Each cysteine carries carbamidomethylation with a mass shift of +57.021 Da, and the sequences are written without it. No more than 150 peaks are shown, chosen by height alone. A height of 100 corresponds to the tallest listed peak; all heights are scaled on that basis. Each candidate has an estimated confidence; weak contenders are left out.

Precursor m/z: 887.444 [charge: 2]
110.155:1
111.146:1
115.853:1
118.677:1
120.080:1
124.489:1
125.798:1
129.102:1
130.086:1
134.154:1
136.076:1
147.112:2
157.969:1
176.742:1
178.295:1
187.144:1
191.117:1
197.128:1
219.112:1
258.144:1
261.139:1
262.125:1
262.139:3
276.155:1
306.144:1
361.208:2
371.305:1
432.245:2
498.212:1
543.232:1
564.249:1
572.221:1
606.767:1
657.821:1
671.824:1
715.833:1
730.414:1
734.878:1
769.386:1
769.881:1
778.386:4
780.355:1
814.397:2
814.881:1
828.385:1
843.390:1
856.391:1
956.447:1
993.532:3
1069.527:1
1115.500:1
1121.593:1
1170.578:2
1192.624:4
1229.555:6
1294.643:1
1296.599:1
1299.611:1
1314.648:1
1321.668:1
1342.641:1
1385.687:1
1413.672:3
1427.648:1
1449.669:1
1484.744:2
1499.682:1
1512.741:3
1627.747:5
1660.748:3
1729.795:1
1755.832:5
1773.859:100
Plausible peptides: unknown

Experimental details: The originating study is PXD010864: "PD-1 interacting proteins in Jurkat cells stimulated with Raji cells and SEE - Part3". The sample material stems from Homo sapiens. Affinity purification-mass spectrometry of Twin-Strep-tagged PD-1 expressed in Jurkat T cells to define the PD-1 interactome after contact with Raji B cells, with or without PD-L1 and the superantigen SEE. Cells were lysed before or 2 and 5 min after contact, with untagged PD-1 Jurkat cells as specificity controls, in three biological replicates. The runs here are peak lists from data-dependent runs used for spectral library building. Sample conditions: strain: Jurkat T cells with Raji B cells; material: cell lysate; extract: Strep-Tactin affinity purification of PD-1 complexes. Proteolysis: trypsin. The spectra were recorded on Orbitrap Fusion Lumos. Peaks come from MaxQuant's processed lists, in which most multiply charged fragments are given as 1+.